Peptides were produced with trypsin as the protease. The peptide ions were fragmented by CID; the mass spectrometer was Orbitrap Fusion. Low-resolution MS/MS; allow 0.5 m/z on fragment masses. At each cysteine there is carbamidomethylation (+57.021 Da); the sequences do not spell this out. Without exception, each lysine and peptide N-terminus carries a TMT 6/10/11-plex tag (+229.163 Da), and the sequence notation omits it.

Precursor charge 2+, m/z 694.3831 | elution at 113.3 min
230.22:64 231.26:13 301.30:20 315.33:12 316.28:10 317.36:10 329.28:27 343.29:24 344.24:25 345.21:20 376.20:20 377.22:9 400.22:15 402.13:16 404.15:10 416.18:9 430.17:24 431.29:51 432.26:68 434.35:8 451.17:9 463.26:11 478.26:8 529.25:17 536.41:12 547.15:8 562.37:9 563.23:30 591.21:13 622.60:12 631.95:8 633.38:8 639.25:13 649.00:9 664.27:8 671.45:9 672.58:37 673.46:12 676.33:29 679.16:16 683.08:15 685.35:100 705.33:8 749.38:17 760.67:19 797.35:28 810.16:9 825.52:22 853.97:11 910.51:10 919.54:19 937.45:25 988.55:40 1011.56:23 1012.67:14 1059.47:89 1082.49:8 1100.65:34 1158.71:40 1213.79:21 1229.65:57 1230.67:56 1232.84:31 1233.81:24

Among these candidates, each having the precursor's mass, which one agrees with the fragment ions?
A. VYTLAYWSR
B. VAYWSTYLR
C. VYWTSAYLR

B, VAYWSTYLR.

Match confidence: 0.99
Peak identities: 451.17 y3, 639.25 y5, 825.52 y6, 988.55 y7, 1059.47 y8, 329.28 b1, 400.22 b2, 563.23 b3, 749.38 b4, 937.45 b6, 1100.65 b7, 1213.79 b8, 434.35 y3-NH3, 919.54 b6-H2O, 1082.49 b7-H2O, 301.30 a1, 685.35 p-H2O 2+